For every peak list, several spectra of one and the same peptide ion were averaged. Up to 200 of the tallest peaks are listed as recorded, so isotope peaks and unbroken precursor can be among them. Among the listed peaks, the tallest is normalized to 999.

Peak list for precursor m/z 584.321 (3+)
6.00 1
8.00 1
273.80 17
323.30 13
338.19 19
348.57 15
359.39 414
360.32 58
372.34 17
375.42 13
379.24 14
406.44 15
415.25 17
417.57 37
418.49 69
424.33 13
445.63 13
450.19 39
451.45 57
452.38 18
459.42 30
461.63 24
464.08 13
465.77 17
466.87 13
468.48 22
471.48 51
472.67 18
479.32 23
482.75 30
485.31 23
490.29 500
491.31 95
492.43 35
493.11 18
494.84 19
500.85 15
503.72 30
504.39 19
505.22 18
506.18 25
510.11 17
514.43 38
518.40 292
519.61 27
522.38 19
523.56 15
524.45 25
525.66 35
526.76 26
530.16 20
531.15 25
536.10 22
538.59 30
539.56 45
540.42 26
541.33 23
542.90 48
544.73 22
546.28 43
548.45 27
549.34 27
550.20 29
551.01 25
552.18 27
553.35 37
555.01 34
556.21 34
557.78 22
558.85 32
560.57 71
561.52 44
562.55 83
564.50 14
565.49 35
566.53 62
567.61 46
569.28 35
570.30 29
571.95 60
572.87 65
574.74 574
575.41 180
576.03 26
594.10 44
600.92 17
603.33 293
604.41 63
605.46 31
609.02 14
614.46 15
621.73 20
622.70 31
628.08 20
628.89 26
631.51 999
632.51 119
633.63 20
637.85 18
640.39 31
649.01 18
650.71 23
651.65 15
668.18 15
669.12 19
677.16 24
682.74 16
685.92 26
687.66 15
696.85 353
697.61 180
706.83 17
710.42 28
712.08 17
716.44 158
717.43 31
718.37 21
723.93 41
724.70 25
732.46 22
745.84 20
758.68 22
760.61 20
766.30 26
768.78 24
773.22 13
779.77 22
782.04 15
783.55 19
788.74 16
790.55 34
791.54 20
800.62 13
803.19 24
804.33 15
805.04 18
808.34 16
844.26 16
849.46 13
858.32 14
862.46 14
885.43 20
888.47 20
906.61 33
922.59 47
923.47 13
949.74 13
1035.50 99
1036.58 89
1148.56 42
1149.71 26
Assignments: 490.29 (y4) | 603.33 (y5 +L) | 716.44 (y6 +L) | 922.59 (b6) | 1035.50 (b7 +I) | 518.40 (b7++) | 1148.56 (b8 +L) | 574.74 (b8++) | 631.51 (b9++ +L) | 696.85 (b10++ +M) | 562.55 (a3) | 604.41 (y5 iso1) | 717.43 (y6 iso1) | 923.47 (b6 iso1) | 1149.71 (b8 iso1)
Possible identities:
#1 (+304.21)-ITAGC(+57.02)DILLMPSR - 99%
Modifications: an iTRAQ 8-plex tag on the N-terminus and carbamidomethylation on C5
Formula: C68[13C]7H131N20[15N]O22S2
Theoretical neutral mass: 1749.9424 Da
Bond coverage: 5 of 12
Protein match: Starch synthase 1, chloroplastic/amyloplastic (SS1, Q9FNF2)
Order not fixed by the main ion series: I1-D6, P11-R13

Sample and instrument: organism=Arabidopsis thaliana. The peptide ions were fragmented by CID. Fragment m/z values are accurate only to about 0.5.